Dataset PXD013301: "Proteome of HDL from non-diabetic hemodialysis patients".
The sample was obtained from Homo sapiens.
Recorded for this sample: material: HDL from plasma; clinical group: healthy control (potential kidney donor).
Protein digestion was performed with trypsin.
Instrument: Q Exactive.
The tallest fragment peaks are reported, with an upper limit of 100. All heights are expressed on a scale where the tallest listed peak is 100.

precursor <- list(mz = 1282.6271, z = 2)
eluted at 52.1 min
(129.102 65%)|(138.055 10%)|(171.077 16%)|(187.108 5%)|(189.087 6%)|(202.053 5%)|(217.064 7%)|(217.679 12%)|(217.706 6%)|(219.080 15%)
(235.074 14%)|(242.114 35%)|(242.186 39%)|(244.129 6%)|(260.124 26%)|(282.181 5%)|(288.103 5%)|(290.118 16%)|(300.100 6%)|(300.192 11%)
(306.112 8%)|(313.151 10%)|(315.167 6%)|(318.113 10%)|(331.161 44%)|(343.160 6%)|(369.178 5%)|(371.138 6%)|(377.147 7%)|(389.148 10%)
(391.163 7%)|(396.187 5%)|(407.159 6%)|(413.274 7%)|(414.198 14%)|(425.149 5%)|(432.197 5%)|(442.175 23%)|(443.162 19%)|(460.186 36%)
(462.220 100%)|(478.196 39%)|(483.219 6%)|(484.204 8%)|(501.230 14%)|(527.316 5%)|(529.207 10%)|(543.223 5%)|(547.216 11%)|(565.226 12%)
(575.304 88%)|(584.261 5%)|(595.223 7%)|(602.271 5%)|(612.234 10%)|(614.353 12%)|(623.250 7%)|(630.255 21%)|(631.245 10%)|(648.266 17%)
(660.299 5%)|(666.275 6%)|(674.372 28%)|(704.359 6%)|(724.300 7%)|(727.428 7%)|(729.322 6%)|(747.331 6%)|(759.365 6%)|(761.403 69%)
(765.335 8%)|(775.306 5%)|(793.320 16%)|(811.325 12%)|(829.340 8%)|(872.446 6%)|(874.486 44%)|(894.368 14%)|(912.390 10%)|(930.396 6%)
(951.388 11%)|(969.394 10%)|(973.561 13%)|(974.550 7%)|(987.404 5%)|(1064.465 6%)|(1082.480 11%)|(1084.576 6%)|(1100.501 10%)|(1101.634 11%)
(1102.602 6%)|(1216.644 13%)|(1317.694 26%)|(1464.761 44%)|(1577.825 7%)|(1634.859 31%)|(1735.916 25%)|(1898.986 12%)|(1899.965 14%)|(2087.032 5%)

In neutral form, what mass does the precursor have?
(m/z − 1.00728) × 2 = 2563.240 Da.

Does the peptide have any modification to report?
Yes. Modification(s): oxidation on M5.

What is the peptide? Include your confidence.
STAAM[+15.9949]STYTGIFTDQVLSVLKGEE (99%)

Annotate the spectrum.
- 171.077: b2-H2O
- 187.108: internal-SV
- 189.087: b2
- 217.064: internal-M[+15.9949]S-H2O
- 219.080: internal-AM[+15.9949]
- 235.074: internal-M[+15.9949]S
- 242.114: b3-H2O
- 242.186: internal-LK
- 244.129: internal-TAA
- 260.124: b3
- 282.181: internal-VLS-H2O
- 288.103: internal-AM[+15.9949]S-H2O
- 290.118: internal-AAM[+15.9949]
- 300.192: internal-VLS
- 306.112: internal-AM[+15.9949]S
- 313.151: b4-H2O
- 315.167: internal-KGE
- 331.161: b4
- 343.160: internal-DQV
- 377.147: internal-AAM[+15.9949]S
- 391.163: internal-TAAM[+15.9949]
- 407.159: internal-AM[+15.9949]ST
- 413.274: internal-LSVL
- 414.198: b5-CH4SO
- 460.186: b5-H2O
- 462.220: y4
- 478.196: b5
- 501.230: b6-CH4SO
- 547.216: b6-H2O
- 565.226: b6
- 575.304: y5
- 648.266: b7-H2O
- 666.275: b7
- 674.372: y6
- 761.403: y7
- 811.325: b8-H2O
- 829.340: b8
- 874.486: y8
- 912.390: b9-H2O
- 930.396: b9
- 969.394: b10-H2O
- 973.561: y9
- 987.404: b10
- 1082.480: b11-H2O
- 1084.576: y10-NH3
- 1100.501: b11
- 1101.634: y10
- 1216.644: y11
- 1317.694: y12
- 1464.761: y13
- 1577.825: y14
- 1634.859: y15
- 1735.916: y16
- 1898.986: y17
- 2087.032: y19